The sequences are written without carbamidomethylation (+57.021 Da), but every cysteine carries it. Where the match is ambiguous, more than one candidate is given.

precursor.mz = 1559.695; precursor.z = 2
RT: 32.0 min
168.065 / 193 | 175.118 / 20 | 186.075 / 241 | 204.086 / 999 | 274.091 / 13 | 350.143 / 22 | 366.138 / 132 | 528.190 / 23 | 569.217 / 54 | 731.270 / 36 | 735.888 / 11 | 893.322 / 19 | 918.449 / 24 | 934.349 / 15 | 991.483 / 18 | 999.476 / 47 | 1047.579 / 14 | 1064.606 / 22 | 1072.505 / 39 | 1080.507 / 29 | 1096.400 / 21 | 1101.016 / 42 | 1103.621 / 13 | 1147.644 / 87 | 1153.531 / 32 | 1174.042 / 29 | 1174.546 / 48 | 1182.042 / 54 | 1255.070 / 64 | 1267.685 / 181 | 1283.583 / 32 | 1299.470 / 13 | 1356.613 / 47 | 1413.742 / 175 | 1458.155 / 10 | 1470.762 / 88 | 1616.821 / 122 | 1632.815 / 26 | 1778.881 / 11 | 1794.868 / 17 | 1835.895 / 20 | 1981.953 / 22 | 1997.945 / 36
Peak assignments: no assignments
First choice: not identified
Measured neutral mass: 3117.375 Da

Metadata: Digestion: trypsin. Fragmentation was carried out by HCD.